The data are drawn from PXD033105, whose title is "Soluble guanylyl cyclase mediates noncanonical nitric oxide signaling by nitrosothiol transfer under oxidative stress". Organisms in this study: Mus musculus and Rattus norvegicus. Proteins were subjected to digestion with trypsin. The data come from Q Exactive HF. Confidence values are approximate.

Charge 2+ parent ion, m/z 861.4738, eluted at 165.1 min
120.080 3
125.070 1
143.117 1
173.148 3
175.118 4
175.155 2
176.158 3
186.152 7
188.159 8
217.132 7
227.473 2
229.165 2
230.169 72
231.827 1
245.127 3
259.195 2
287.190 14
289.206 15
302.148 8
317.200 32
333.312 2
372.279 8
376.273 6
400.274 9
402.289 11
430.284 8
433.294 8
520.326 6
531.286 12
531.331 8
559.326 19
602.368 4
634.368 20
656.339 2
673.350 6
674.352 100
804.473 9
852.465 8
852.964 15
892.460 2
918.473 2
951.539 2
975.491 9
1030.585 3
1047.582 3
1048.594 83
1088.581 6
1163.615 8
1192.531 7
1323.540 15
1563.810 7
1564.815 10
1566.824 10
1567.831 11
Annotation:
376.273: y(1)
433.294: y(2)
520.326: y(3)
634.368: y(4)
804.473: y(6)
951.539: y(7)
1048.594: y(8)
1163.615: y(9)
317.200: b(1)
430.284: b(2)
559.326: b(3)
674.352: b(4)
918.473: b(6)
975.491: b(7)
1088.581: b(8)
1030.585: y(8)-H2O
656.339: b(4)-H2O
289.206: a(1)
402.289: a(2)
531.331: a(3)
852.465: precursor-H2O(2+)
852.964: precursor-NH3(2+)
217.132: int. PF-CO
245.127: int. PF
302.148: int. PFG
120.080: imm F
230.169: cleaved tag
Assignment: [TMT6plex]-SLEDPFGINSGK[TMT6plex]
Confidence: 99%
Also possible: none
Chemical formula: C71[13C]8H126N16[15N]2O24; Monoisotopic mass: 1720.9401 Da; Error: -4.1 ppm; Explained intensity: 75%; Bond coverage: 11 of 11; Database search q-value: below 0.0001; Protein: Integrin alpha-1 (Itga1, P18614); Location: 1033-1044; Organism: Rattus norvegicus; Observed mass: 1720.933 Da; Order taken from the database: none